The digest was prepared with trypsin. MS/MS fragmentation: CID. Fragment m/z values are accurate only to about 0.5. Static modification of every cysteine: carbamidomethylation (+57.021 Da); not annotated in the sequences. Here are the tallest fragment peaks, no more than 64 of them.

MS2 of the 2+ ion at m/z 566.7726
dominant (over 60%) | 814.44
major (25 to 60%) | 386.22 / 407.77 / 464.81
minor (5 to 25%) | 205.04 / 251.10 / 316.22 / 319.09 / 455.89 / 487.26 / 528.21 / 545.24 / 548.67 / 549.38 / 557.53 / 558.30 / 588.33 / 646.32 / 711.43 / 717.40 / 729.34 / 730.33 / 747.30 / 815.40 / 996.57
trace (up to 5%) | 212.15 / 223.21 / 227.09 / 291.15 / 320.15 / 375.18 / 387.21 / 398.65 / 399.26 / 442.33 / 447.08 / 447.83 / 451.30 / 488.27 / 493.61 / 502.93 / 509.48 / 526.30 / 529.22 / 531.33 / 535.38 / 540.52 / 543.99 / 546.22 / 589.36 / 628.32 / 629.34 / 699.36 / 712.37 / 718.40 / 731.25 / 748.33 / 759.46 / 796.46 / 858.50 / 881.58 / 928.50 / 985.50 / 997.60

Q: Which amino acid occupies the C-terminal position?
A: Arginine (R).

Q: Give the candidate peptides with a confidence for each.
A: FGNPETTPGGR - 0.99

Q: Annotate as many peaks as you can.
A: 814.44 y8, 386.22 y4, 407.77 y8++, 464.81 y9++, 319.09 b3, 815.40 y8 M+1, 557.53 p-H2O++, 588.33 y6, 487.26 y5, 747.30 b7, 717.40 y7, 646.32 b6, 729.34 b7-H2O, 528.21 b5-NH3, 545.24 b5, 205.04 b2, 399.26 b4-NH3, 628.32 b6-H2O, 796.46 y8-H2O, 387.21 y4 M+1, 589.36 y6 M+1, 985.50 y10, 928.50 y9, 748.33 b7 M+1, 488.27 y5 M+1, 718.40 y7 M+1, 546.22 b5 M+1, 529.22 b5-NH3 M+1

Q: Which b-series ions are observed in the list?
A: b2, b3, b5, b6 and b7.

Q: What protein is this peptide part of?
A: Protein RecA (recA, P16971), residues 201 to 211.

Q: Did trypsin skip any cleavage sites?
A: None were missed.

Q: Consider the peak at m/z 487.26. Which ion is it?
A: Assignment for m/z 487.26: y5, i.e. the last 5 residues (TPGGR), charge 1+.